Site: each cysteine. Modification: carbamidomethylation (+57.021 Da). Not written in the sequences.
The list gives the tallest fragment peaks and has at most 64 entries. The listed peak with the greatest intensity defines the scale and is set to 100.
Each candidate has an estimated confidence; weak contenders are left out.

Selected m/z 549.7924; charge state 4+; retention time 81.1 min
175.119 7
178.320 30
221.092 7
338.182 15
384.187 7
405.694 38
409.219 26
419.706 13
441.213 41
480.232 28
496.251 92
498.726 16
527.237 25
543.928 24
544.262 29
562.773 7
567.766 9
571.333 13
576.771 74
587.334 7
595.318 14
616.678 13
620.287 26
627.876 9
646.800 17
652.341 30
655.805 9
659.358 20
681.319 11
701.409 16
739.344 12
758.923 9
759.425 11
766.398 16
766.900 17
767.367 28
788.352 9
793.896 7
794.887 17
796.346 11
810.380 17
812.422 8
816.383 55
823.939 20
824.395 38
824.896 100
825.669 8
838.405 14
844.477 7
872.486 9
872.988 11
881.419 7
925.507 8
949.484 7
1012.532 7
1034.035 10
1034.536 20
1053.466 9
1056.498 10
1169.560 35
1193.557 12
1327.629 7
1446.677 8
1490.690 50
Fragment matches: y16^3 = 587.33, y18^3 = 659.36, z10^2 = 571.33, z11^2 = 627.88, z12^2 = 701.41, z13^2 = 758.92, z16^2 = 872.49, b2 = 221.09, c7 = 681.32, c8 = 796.35, c10 = 1056.50, c11 = 1193.56, c14^2 = 766.40, c19^2 = 1034.04, z13^2 13C = 759.43, c14^2 13C = 766.90, z16^2 13C = 872.99, c19^2 13C = 1034.54
Rank 1: GYESGAVDFLHKPLDIHAVK (probable, 90%)
Modified residues: none; Elemental formula: C101H154N26O29; Theoretical neutral mass: 2195.1375 Da; Bonds covered: 9 of 19; Precursor neutral mass: 2195.140 Da

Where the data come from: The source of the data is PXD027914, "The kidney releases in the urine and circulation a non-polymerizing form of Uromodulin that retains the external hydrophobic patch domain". Immunoprecipitation with anti-THP+EHP antibody; urea denaturation, TCEP reduction, chloroacetamide alkylation, PNGase F deglycosylation, trypsin/LysC or chymotrypsin digestion, C18 cleanup; Orbitrap Fusion Lumos (CID or EThcD) or Exploris 480 with FAIMS. Conditions of this sample: organism: Homo sapiens; method: Orbitrap Fusion Lumos, trypsin digest, EThcD. The digesting enzyme was trypsin. Peptide fragmentation: EThcD.